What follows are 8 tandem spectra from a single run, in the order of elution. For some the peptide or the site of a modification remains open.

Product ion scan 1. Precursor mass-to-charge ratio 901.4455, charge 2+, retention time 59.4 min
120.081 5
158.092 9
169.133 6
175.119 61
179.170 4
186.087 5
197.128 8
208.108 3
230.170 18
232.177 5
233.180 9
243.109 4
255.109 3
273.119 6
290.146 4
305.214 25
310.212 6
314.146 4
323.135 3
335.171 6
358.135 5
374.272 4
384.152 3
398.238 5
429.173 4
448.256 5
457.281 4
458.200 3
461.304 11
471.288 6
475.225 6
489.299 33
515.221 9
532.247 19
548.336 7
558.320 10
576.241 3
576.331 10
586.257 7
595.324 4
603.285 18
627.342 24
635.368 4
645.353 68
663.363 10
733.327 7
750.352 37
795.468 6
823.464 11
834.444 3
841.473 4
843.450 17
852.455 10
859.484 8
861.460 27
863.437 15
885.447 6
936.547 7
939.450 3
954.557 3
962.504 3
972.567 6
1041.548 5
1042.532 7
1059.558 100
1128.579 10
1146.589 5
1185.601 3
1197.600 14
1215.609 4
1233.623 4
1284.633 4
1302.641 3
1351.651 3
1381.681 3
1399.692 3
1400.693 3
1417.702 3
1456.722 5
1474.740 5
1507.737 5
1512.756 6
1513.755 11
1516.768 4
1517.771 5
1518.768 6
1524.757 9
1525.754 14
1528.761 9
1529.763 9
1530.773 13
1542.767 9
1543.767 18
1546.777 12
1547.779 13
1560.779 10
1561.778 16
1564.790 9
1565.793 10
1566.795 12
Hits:
- [TMTpro]-PSSS[Phospho]PVIFAGGQDR	95%
Share of listed intensity explained: 56%; Organism: Mus musculus
Assigned peaks:
- y1, 175.119
- y2, 290.146
- y4, 475.225
- y5, 532.247
- y6, 603.285
- y7, 750.352
- y8, 863.437
- y9, 962.504
- y10, 1059.558
- b2, 489.299
- b3, 576.331
- b6, 939.450
- y1-NH3, 158.092
- y2-NH3, 273.119
- y4-NH3, 458.200
- y5-NH3, 515.221
- y6-NH3, 586.257
- y7-NH3, 733.327
- y10-H2O, 1041.548
- y10-NH3, 1042.532
- y11-H3PO4, 1128.579
- y12-H3PO4, 1215.609
- y13-H3PO4, 1302.641
- b2-H2O, 471.288
- b3-H2O, 558.320
- b4-H3PO4, 645.353
- b6-H3PO4, 841.473
- b7-H3PO4, 954.557
- a1, 374.272
- a2, 461.304
- a3, 548.336
- p-H3PO4++, 852.455
- PV-CO internal, 169.133
- GQ internal, 186.087
- PV internal, 197.128
- GGQ internal, 243.109
- PVI internal, 310.212
- AGGQ internal, 314.146
- GGQD internal, 358.135
- PVIF internal, 457.281
- immonium F, 120.081
- whole tag, 305.214

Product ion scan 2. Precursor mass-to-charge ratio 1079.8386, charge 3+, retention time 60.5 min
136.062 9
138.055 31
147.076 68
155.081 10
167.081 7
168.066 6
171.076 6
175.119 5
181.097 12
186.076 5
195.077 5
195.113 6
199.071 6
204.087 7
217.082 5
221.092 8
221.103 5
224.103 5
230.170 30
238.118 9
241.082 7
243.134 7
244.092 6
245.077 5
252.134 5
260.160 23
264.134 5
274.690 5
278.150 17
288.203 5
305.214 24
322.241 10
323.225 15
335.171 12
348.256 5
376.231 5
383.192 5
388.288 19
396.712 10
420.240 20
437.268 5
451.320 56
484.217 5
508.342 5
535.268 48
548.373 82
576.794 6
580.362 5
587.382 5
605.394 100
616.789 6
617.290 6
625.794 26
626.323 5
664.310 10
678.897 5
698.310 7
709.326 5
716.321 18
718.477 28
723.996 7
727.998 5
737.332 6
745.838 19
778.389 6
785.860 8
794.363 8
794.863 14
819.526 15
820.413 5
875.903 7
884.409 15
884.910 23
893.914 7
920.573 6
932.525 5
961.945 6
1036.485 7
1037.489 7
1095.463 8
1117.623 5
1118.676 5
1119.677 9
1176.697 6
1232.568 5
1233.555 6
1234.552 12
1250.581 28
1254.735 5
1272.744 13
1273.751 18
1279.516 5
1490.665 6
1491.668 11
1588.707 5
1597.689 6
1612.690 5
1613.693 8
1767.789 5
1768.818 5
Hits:
- [TMTpro]-DDERSEVDGGS[Phospho]GPPT[Phospho]PGPTTTLGPK[TMTpro] picked at isotope +2	99%
Share of listed intensity explained: 53%
Assigned peaks:
- y1, 451.320
- y2, 548.373
- y2++, 274.690
- y3, 605.394
- y4, 718.477
- y5, 819.526
- y6, 920.573
- y8, 1118.676
- y10, 1272.744
- b1, 420.240
- b2, 535.268
- b3, 664.310
- b4, 820.413
- b6, 1036.485
- b8, 1250.581
- b8++, 625.794
- y3-H2O, 587.382
- y10-H2O, 1254.735
- b8-H2O, 1232.568
- b8-NH3, 1233.555
- b8-H2O++, 616.789
- b12-H3PO4, 1490.665
- b12-H3PO4++, 745.838
- b13-H3PO4++, 794.363
- GP internal, 155.081
- PP internal, 195.113
- SE-H2O internal, 199.071
- SE internal, 217.082
- DE internal, 245.077
- GPP internal, 252.134
- whole tag, 305.214
- b8-H2O++ isotope, 617.290
- b13-H3PO4++ isotope, 794.863
- b6 isotope, 1037.489
- y8 isotope, 1119.677
- b8-NH3 isotope, 1234.552
- y10 isotope, 1273.751
- b12-H3PO4 isotope, 1491.668

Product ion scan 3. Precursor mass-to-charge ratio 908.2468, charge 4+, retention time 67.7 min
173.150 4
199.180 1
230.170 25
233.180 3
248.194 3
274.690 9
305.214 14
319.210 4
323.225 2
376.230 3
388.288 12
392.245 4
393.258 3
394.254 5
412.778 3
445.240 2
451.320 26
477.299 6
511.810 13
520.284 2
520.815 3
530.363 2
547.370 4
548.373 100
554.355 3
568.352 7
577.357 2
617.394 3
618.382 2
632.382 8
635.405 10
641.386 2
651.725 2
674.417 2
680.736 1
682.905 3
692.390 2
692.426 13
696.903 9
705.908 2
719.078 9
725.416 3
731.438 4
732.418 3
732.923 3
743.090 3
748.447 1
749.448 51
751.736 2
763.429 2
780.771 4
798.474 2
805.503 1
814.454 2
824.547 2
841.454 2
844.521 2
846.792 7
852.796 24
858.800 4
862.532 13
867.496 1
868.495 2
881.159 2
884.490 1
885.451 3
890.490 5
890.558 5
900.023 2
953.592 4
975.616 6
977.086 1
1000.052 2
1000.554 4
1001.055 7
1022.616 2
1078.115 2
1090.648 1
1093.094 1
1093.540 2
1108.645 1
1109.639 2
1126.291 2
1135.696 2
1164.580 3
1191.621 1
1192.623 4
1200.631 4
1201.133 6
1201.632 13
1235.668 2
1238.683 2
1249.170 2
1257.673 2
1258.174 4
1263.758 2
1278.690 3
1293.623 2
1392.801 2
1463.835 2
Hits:
- [TMTpro]-SK[TMTpro]ES[Phospho]LQEAGK[TMTpro]SDANTDLIGGSPK[TMTpro] picked at isotope +1	99%
Share of listed intensity explained: 58%; Organism: Mus musculus
Assigned peaks:
- y1, 451.320
- y2, 548.373
- y2++, 274.690
- y3, 635.405
- y4, 692.426
- y5, 749.448
- y6, 862.532
- y7, 975.616
- y8, 1090.648
- b1, 392.245
- b2, 824.547
- b2++, 412.778
- b3, 953.592
- b3++, 477.299
- b12+++, 751.736
- b16+++, 885.451
- y2-H2O, 530.363
- y3-H2O, 617.394
- y3-NH3, 618.382
- y4-H2O, 674.417
- y5-H2O, 731.438
- y5-NH3, 732.418
- y6-H2O, 844.521
- b4-H3PO4, 1022.616
- b4-H3PO4++, 511.810
- b5-H3PO4, 1135.696
- b5-H3PO4++, 568.352
- b6-H3PO4, 1263.758
- b6-H3PO4++, 632.382
- b7-H3PO4, 1392.801
- b7-H3PO4++, 696.903
- b8-H3PO4, 1463.835
- b10-H3PO4++, 977.086
- b12-H3PO4++, 1078.115
- b16-H3PO4++, 1278.690
- GK[TMTpro]SD internal, 692.390
- whole tag, 305.214

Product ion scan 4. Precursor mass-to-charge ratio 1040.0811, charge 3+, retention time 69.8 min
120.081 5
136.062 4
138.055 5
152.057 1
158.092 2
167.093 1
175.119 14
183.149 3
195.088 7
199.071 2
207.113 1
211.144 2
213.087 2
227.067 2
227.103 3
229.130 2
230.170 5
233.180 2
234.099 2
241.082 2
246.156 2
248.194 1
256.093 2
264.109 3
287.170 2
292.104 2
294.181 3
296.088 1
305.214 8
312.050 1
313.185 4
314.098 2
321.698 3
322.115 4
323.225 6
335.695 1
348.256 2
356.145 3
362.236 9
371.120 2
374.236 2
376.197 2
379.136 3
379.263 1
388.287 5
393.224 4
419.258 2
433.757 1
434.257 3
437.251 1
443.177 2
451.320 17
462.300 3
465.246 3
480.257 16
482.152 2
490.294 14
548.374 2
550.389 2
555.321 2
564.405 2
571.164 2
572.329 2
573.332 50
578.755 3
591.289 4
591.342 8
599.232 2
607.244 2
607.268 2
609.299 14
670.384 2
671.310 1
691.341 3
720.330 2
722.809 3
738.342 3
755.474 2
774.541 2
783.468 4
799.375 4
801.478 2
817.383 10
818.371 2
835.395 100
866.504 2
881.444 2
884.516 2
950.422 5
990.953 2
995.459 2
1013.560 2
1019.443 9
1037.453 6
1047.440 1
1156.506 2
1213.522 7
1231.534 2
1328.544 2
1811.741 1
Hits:
- [TMTpro]-GQT[Phospho]PLTEGS[Phospho]EDLDGHS[Phospho]DPEESFAR	98%
Share of listed intensity explained: 67%; Organism: Mus musculus
Assigned peaks:
- y1, 175.119
- y2, 246.156
- y3, 393.224
- y4, 480.257
- y5, 609.299
- y6, 738.342
- y7, 835.395
- y8, 950.422
- b1, 362.236
- b2, 490.294
- b3, 671.310
- b5, 881.444
- y1-NH3, 158.092
- y2-NH3, 229.130
- y3-NH3, 376.197
- y5-H2O, 591.289
- y6-H2O, 720.330
- y7-H2O, 817.383
- y7-NH3, 818.371
- y9-H3PO4, 1019.443
- y10-H3PO4, 1156.506
- y10-H3PO4++, 578.755
- y11-H3PO4, 1213.522
- y11-H3PO4++, 607.268
- y12-H3PO4, 1328.544
- b3-H3PO4, 573.332
- b4-H3PO4, 670.384
- b5-H3PO4, 783.468
- b6-H3PO4, 884.516
- b7-H3PO4, 1013.560
- a2, 462.300
- GH-CO internal, 167.093
- PL-CO internal, 183.149
- GH internal, 195.088
- PL internal, 211.144
- DP internal, 213.087
- PE internal, 227.103
- PEE internal, 356.145
- PEES internal, 443.177
- immonium F, 120.081
- whole tag, 305.214

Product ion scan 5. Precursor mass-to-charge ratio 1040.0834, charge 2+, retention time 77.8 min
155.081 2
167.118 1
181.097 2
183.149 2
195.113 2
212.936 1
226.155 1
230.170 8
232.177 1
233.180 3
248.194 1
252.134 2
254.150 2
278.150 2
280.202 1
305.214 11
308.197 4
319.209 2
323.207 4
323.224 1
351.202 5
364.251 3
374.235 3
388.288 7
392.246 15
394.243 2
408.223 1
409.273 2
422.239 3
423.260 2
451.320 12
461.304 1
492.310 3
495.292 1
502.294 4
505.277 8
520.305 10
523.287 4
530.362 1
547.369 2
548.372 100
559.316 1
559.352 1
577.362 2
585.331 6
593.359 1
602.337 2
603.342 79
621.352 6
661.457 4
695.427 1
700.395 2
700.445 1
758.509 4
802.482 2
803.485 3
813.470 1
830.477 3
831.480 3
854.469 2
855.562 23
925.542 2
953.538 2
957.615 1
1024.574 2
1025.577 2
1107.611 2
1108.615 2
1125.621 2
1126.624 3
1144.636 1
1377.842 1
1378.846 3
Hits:
- [TMTpro]-SQT[Phospho]PPGVATPPIPK[TMTpro] picked at isotope +1	75%
- [TMTpro]-SQTPPGVAT[Phospho]PPIPK[TMTpro] picked at isotope +1	25%
Same sequence; the site is what is uncertain.
Organism: Mus musculus
Assigned peaks (best match):
- y1, 451.320
- y2, 548.372
- y3, 661.457
- y4, 758.509
- y5, 855.562
- y11, 1377.842
- b1, 392.246
- b2, 520.305
- y2-H2O, 530.362
- b2-H2O, 502.294
- b3-H3PO4, 603.342
- b4-H3PO4, 700.395
- b6-H3PO4, 854.469
- b7-H3PO4, 953.538
- b8-H3PO4, 1024.574
- b9-H3PO4, 1125.621
- a1, 364.251
- a2, 492.310
- PG internal, 155.081
- PP-CO internal, 167.118
- PP internal, 195.113
- PPG internal, 252.134
- PGV internal, 254.150
- PPI internal, 308.197
- PPGV internal, 351.202
- PPGVA internal, 422.239
- PPGVAT internal, 523.287
- whole tag, 305.214
- b8-H3PO4 isotope, 1025.577
- b9-H3PO4 isotope, 1126.624
- y11 isotope, 1378.846

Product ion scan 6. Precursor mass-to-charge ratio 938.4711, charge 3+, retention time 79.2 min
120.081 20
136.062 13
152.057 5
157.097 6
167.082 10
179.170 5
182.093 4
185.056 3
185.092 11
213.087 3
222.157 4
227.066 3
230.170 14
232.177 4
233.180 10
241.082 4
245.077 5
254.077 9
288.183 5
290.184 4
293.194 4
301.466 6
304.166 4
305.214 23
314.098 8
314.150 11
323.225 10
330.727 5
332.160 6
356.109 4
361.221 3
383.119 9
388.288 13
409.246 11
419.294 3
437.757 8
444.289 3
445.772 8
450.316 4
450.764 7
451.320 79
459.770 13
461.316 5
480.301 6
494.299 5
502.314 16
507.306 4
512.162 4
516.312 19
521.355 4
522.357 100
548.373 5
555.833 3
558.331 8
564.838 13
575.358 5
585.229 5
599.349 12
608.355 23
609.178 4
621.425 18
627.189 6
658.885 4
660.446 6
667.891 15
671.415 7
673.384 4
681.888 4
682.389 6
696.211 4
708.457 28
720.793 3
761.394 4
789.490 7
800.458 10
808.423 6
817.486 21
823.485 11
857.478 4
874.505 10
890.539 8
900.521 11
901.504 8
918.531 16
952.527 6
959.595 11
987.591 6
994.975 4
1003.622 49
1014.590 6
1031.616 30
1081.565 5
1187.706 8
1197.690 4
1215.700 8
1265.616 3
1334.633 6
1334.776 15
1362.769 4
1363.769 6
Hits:
- [TMTpro]-RNLETLPSFSS[Phospho]DEEDSVAK[TMTpro] picked at isotope +1	60%
- [TMTpro]-RNLETLPSFS[Phospho]SDEEDSVAK[TMTpro] picked at isotope +1	35%
Same sequence; the site is what is uncertain.
Organism: Mus musculus
Assigned peaks (best match):
- y1, 451.320
- y2, 522.357
- y3, 621.425
- y4, 708.457
- y5, 823.485
- y6, 952.527
- y7, 1081.565
- b1, 461.316
- b2, 575.358
- b2++, 288.183
- b4, 817.486
- b4++, 409.246
- b5, 918.531
- b5++, 459.770
- b6, 1031.616
- b6++, 516.312
- b7++, 564.838
- b8, 1215.700
- b8++, 608.355
- b9, 1362.769
- b9++, 681.888
- y9-H3PO4, 1265.616
- b2-NH3, 558.331
- b3-NH3, 671.415
- b4-NH3, 800.458
- b5-H2O, 900.521
- b5-NH3, 901.504
- b5-H2O++, 450.764
- b6-NH3, 1014.590
- b6-H2O++, 507.306
- b7-H2O++, 555.833
- b8-H2O, 1197.690
- b8-H2O++, 599.349
- a3, 660.446
- a4, 789.490
- a5, 890.539
- a6, 1003.622
- a8, 1187.706
- a9, 1334.776
- PS-CO internal, 157.097
- PS-H2O internal, 167.082
- PS internal, 185.092
- DE-H2O internal, 227.066
- DE internal, 245.077
- PSF-H2O internal, 314.150
- PSF internal, 332.160
- immonium F, 120.081
- whole tag, 305.214
- b9++ isotope, 682.389
- b9 isotope, 1363.769

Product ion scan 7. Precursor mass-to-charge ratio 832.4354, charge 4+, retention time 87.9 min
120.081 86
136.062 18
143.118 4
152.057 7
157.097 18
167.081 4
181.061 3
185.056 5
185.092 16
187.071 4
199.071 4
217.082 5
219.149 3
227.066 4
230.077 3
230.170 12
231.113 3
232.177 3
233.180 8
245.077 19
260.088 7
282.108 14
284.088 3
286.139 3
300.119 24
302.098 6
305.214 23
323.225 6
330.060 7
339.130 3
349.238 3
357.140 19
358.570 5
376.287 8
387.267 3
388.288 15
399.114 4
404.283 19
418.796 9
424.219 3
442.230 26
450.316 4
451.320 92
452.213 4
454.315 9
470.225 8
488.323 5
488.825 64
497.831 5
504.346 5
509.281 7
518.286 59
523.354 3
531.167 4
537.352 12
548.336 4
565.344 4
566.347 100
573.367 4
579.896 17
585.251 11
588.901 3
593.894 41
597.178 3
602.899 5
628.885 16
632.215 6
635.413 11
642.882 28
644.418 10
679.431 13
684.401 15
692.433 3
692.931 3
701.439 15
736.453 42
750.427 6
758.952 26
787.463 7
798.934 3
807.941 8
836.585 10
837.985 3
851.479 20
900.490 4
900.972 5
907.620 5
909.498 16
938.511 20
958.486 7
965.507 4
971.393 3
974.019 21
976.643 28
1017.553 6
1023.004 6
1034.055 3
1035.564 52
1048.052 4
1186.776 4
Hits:
- [TMTpro]-VK[TMTpro]AS[Phospho]PITNDGEDEFVPSDGLDK[TMTpro] picked at isotope +1	99%
Share of listed intensity explained: 80%; Organism: Mus musculus
Assigned peaks:
- y1, 451.320
- y2, 566.347
- y3, 679.431
- y4, 736.453
- y5, 851.479
- y6, 938.511
- y7, 1035.564
- y7++, 518.286
- b1, 404.283
- b2, 836.585
- b2++, 418.796
- b3, 907.620
- b3++, 454.315
- b6++, 642.882
- b8++, 750.427
- b9++, 807.941
- b11++, 900.972
- b12++, 958.486
- b13++, 1023.004
- y2-H2O, 548.336
- y7-H2O, 1017.553
- y7-H2O++, 509.281
- b4-H3PO4, 976.643
- b4-H3PO4++, 488.825
- b5-H3PO4++, 537.352
- b6-H3PO4, 1186.776
- b6-H3PO4++, 593.894
- b7-H3PO4++, 644.418
- b7-H2O++, 684.401
- b8-H3PO4++, 701.439
- b9-H3PO4++, 758.952
- b9-H2O++, 798.934
- b10-H3PO4++, 787.463
- b12-H3PO4++, 909.498
- b13-H3PO4++, 974.019
- a1, 376.287
- PS-CO internal, 157.097
- PS-H2O internal, 167.081
- PS internal, 185.092
- GE internal, 187.071
- ED-CO internal, 217.082
- ED-H2O internal, 227.066
- ND internal, 230.077
- ED internal, 245.077
- SDG internal, 260.088
- PSD-H2O internal, 282.108
- DGE-H2O internal, 284.088
- DGL internal, 286.139
- PSD internal, 300.119
- DGE internal, 302.098
- PSDG internal, 357.140
- PSDGL internal, 470.225
- K[TMTpro]A internal, 504.346
- PSDGLD internal, 585.251
- immonium F, 120.081
- whole tag, 305.214

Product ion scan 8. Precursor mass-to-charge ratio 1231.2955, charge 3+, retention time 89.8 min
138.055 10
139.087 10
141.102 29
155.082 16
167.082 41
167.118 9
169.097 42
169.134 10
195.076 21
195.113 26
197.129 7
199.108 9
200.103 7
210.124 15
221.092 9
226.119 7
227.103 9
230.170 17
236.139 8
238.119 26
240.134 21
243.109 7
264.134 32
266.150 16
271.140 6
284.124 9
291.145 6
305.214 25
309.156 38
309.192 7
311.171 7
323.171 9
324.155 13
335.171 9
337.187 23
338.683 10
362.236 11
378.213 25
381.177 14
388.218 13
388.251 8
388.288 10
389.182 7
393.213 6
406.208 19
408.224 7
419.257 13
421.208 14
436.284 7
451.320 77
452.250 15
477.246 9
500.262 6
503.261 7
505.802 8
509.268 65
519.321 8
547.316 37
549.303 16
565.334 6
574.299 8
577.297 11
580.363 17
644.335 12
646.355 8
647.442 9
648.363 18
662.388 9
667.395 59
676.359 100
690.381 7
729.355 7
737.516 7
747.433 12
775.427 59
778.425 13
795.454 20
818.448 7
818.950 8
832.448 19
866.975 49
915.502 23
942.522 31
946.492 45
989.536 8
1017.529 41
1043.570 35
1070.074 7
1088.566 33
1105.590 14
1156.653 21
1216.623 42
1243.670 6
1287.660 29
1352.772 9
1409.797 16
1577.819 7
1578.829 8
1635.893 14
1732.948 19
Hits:
- [TMTpro]-GGQEVGNAAQAPAPAAS[Phospho]PPPEGPVLTFQSEK[TMTpro] picked at isotope +1	99%
Share of listed intensity explained: 67%; Organism: Mus musculus
Assigned peaks:
- y1, 451.320
- y2, 580.363
- y3, 667.395
- y4, 795.454
- y5, 942.522
- y6, 1043.570
- y7, 1156.653
- y9, 1352.772
- y10, 1409.797
- y12, 1635.893
- y12++, 818.448
- y13, 1732.948
- y13++, 866.975
- y14++, 915.502
- b1, 362.236
- b2, 419.257
- b3, 547.316
- b4, 676.359
- b5, 775.427
- b6, 832.448
- b7, 946.492
- b8, 1017.529
- b9, 1088.566
- b10, 1216.623
- b11, 1287.660
- y4-NH3, 778.425
- a3, 519.321
- a4, 648.363
- a5, 747.433
- a8, 989.536
- AP-CO internal, 141.102
- GP internal, 155.082
- PP-CO internal, 167.118
- AP internal, 169.097
- PV-CO internal, 169.134
- PP internal, 195.113
- PV internal, 197.129
- PE-CO internal, 199.108
- AQ internal, 200.103
- PE internal, 227.103
- APA internal, 240.134
- GNA internal, 243.109
- PAP internal, 266.150
- VGN internal, 271.140
- PEG internal, 284.124
- APAA internal, 311.171
- PPE internal, 324.155
- APAP internal, 337.187
- PPEG internal, 381.177
- PAPAA internal, 408.224
- PPPE internal, 421.208
- PPEGPV internal, 577.297
- whole tag, 305.214
- y12++ isotope, 818.950

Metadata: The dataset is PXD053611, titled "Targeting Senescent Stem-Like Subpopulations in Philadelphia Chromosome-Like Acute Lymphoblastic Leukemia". Species of origin: Mus musculus. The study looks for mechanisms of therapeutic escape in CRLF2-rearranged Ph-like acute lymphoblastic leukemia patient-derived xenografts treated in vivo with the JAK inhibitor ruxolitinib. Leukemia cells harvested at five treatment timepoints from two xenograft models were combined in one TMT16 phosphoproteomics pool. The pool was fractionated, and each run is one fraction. Recorded for this sample: run type: fraction series; material: leukemia cells from xenograft; health: CRLF2-rearranged Ph-like B-cell acute lymphoblastic leukemia; treatment: ruxolitinib in vivo; extract: TiO2 phosphopeptide enrichment; mixed channels: ruxolitinib 0, 3, 7, 28, 56 days in two xenograft models; fraction: 2. The proteins had been digested by trypsin. Fragmentation: HCD; instrument: Q Exactive HF.